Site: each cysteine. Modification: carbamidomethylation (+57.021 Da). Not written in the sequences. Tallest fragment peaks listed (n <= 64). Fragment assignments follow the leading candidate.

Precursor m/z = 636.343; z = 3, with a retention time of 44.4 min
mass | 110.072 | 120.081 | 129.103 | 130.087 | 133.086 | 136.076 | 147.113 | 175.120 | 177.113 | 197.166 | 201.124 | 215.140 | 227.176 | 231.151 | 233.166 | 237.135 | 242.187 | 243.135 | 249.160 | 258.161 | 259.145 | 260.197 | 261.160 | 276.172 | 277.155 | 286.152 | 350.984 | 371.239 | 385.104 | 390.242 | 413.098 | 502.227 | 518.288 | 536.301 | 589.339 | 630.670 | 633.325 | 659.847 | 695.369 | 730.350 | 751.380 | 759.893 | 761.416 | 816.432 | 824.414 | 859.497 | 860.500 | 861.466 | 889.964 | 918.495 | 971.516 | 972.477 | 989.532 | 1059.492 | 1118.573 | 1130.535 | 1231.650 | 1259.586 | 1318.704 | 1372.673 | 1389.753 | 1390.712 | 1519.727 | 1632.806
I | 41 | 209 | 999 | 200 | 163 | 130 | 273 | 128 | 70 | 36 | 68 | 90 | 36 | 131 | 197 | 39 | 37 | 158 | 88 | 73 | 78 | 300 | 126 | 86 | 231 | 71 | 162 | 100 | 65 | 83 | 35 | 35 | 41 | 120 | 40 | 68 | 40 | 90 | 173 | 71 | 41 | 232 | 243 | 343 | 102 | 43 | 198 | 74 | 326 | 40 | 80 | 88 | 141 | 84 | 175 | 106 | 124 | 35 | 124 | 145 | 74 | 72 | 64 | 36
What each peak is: 129.103: y1-H2O, 816.432: y14++, 889.964: y15++, 260.197: y2, 147.113: y1, 761.416: y6, 759.893: b13++, 120.081: immonium F, 130.087: y1-NH3, 860.500: y7, 233.166: internal FL-CO, 1118.573: y9, 695.369: b12++, 243.135: internal LE, 989.532: y8, 261.160: internal FL, 1231.650: y10, 1318.704: y11, 824.414: b14++, 371.239: b3-H2O, 659.847: y11++, 215.140: internal LE-CO, 276.172: b2, 971.516: y8-H2O, 259.145: b2-NH3, 1389.753: b12, 258.161: b2-H2O, 286.152: internal RE, 630.670: p-NH3+++, 201.124: internal SL, 751.380: b13-NH3++, 589.339: b5, 918.495: b8, 242.187: y2-H2O, 502.227: internal SREE
Rank 1: KFLEASLEEVSREELK
P(correct): 99%
Modifications: none; Explained intensity: 70%; Bond coverage: 12 of 15; Species: Homo sapiens; Measured neutral mass: 1906.007 Da

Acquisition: In terms of species, the sample is from Homo sapiens. Fragmentation = HCD.